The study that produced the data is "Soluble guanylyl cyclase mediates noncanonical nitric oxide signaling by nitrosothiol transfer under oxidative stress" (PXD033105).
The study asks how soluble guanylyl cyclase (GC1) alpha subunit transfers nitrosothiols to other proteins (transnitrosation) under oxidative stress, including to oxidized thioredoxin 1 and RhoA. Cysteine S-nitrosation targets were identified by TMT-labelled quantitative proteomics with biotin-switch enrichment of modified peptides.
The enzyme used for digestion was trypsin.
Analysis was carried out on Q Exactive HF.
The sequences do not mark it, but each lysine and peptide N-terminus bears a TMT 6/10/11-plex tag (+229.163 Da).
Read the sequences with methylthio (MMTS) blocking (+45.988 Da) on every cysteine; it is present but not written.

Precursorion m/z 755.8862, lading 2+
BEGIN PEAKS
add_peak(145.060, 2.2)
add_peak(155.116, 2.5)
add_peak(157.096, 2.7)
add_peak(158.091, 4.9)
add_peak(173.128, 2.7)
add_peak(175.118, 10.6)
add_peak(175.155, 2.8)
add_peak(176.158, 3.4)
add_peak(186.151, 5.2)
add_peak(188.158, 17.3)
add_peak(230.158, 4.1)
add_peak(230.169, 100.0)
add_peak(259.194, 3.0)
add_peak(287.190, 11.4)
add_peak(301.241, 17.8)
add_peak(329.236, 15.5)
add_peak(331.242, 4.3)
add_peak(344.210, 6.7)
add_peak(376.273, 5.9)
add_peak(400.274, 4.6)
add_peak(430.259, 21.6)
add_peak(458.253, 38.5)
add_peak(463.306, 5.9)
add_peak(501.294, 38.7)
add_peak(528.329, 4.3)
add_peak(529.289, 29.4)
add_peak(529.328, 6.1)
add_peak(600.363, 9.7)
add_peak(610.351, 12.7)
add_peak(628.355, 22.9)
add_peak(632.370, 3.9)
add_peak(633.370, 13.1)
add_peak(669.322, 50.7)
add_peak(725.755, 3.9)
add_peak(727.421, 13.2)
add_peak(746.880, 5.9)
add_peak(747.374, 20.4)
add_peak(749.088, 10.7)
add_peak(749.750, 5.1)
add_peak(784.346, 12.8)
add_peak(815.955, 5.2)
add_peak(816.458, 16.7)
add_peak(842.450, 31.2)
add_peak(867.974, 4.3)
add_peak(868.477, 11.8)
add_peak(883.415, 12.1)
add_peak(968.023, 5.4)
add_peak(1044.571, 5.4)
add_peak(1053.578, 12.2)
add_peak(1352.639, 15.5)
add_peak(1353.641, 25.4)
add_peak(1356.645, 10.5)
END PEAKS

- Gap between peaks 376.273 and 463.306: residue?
  That is a gap of 87.033, so it matches serine (S) (residue mass 87.032).

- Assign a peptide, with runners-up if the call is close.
  GGNAVVDGCSK
Estimated confidence: confident
Other candidates: nothing close

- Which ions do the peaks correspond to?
  230.169	intact tag
669.322	y(4)
501.294	a(4)
458.253	b(3)
842.450	b(7)
529.289	b(4)
628.355	b(5)
430.259	a(3)
747.374	p-NH3++
727.421	b(6)
784.346	y(5)
610.351	b(5)-H2O
883.415	y(6)
287.190	b(1)
600.363	a(5)
344.210	b(2)
746.880	p-H2O++
376.273	y(1)
463.306	y(2)
259.194	a(1)

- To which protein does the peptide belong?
  Glutamate--cysteine ligase catalytic subunit (Gclc, P97494, Mus musculus), residues 493 to 503; the same sequence is also encoded elsewhere (other genes: 1).

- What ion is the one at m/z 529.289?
  m/z 529.289 is labelled b(4), which refers to the first 4 residues (GGNA), charge 1+.